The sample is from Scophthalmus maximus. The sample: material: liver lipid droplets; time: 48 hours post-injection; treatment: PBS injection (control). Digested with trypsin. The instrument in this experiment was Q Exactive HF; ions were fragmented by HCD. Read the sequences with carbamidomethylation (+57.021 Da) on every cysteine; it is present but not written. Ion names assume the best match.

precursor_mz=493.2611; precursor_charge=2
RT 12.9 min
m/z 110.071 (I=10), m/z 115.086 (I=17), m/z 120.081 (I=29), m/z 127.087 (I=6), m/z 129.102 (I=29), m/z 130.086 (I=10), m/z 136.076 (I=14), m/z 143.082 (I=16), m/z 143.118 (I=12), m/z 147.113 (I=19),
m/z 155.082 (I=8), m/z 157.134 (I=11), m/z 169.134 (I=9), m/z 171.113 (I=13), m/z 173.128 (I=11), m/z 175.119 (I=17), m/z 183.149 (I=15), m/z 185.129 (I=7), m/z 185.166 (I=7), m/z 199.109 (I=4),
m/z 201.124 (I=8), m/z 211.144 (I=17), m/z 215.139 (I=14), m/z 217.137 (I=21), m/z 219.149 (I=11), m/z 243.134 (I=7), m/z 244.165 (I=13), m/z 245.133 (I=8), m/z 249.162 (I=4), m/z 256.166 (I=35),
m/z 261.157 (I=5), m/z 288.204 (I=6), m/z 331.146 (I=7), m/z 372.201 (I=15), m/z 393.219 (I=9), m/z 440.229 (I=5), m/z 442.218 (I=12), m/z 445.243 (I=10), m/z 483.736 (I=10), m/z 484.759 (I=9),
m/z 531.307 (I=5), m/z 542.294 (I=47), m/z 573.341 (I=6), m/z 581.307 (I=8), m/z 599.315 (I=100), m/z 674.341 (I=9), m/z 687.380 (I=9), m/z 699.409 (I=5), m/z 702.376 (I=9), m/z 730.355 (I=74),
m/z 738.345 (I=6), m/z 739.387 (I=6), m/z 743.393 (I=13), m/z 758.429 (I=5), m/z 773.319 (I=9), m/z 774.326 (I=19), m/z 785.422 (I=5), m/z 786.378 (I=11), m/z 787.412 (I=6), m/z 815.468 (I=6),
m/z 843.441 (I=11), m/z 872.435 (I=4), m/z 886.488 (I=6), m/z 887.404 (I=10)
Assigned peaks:
- y7, 599.315
- y8, 730.355
- y6, 542.294
- b3, 256.166
- y1-H2O, 129.102
- y1, 147.113
- a2, 115.086
- b2, 143.082
- y9, 843.441
- y5, 445.243
- y1-NH3, 130.086
- y7-H2O, 581.307
Plausible peptides:
* AAIMGPPGSGK - 99%
Modifications: none
Formula: C42H72N12O13S
Calculated mass: 984.5063 Da
Mass error: +1.4 ppm
Intensity explained: 43%
Bonds covered: 6 of 10
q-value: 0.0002
Precursor neutral mass: 984.508 Da
Residues the ladder does not order: P7-G10